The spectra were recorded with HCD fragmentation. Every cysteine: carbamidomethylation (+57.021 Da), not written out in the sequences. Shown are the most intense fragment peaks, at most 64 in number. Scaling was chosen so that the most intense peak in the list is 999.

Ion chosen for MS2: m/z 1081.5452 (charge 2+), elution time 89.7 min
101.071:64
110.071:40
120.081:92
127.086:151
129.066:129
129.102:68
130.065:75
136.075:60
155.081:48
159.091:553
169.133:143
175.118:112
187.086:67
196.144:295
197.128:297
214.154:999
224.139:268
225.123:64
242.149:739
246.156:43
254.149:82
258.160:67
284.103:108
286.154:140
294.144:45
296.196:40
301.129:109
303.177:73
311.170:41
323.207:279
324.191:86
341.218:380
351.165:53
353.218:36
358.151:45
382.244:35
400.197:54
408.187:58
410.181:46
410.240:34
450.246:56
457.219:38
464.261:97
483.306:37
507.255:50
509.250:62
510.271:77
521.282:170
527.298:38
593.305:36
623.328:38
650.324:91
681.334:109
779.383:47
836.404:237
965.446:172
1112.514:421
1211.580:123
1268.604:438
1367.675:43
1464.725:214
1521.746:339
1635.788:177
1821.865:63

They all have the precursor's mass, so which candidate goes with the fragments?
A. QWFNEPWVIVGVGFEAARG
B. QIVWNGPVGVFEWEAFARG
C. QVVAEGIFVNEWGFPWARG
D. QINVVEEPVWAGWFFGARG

The peptide is QIVWNGPVGVFEWEAFARG (B). A count of matched b and y ions gives 2 for A, 17 for B, 2 for C and 2 for D.

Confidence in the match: confident
Explained peaks: y3 (303.177); y4 (450.246); y5 (521.282); y6 (650.324); y7 (836.404); y8 (965.446); y9 (1112.514); y10 (1211.580); y11 (1268.604); y12 (1367.675); y13 (1464.725); y14 (1521.746); y15 (1635.788); y16 (1821.865); b2 (242.149); b3 (341.218); b4 (527.298); b2-H2O (224.139); b2-NH3 (225.123); b3-H2O (323.207); b3-NH3 (324.191); b4-NH3 (510.271); b5-H2O (623.328); b6-NH3 (681.334); a1 (101.071); a2 (214.154); internal GP-CO (127.086); internal GP (155.081); internal PV-CO (169.133); internal PV (197.128); internal GPV (254.149); internal VW-CO (258.160); internal VW (286.154); internal WN (301.129); internal GPVG (311.170); internal PVGV (353.218); internal WNG (358.151); internal VWN (400.197); internal VWNG (457.219); Imm-F (120.081); Imm-W (159.091)